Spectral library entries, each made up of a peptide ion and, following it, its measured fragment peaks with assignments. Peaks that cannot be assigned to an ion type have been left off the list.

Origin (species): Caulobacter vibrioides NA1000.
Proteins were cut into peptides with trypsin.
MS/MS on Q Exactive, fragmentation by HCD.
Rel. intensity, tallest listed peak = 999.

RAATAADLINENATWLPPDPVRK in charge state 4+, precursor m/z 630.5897
{187.07, 49} [int. AD]
{228.13, 36} [int. IN]
{244.09, 53} [int. NE]
{404.74, 220} [y7(2+)]
{429.17, 36} [int. NENA]
{471.27, 137} [b5]
{499.33, 339} [y4]
{542.30, 84} [b6]
{657.33, 999} [b7]
{711.42, 104} [y6]
{770.41, 672} [b8]
{791.43, 38} [y7-17]
{808.46, 847} [y7]
{818.92, 128} [y14(2+)]
{819.42, 160} [y14(2+) 13C]
{855.50, 35} [a9]
{875.46, 67} [y15(2+)]
{883.50, 96} [b9]
{921.55, 127} [y8]
{1107.63, 69} [y9]
{1208.68, 36} [y10]
{1209.68, 45} [y10 13C]
Certainty: 99%

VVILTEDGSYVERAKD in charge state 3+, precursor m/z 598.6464
{136.08, 281} [immonium Y]
{171.15, 999} [a2]
{187.14, 194} [int. LT-28]
{197.13, 105} [int. LT-18]
{199.14, 739} [b2]
{199.18, 340} [int. IL-28]
{203.10, 158} [int. TE-28]
{213.09, 121} [int. TE-18]
{215.14, 123} [int. LT]
{227.18, 232} [int. IL]
{231.10, 137} [int. TE]
{312.23, 192} [b3]
{346.12, 109} [int. TED]
{489.28, 88} [y4]
{570.27, 157} [y10(2+)]
{618.33, 145} [y5]
{634.79, 126} [y11(2+)]
{676.31, 97} [y12-18(2+)]
{685.31, 573} [y12(2+)]
{717.39, 210} [y6]
{732.86, 108} [y13-18(2+)]
{741.86, 353} [y13(2+)]
{789.40, 98} [y14-18(2+)]
{798.40, 423} [y14(2+)]
{880.46, 199} [y7]
{1006.49, 90} [y9-18]
{1024.51, 349} [y9]
{1139.54, 305} [y10]
{1268.58, 127} [y11]
{1369.62, 194} [y12]
Certainty: 99%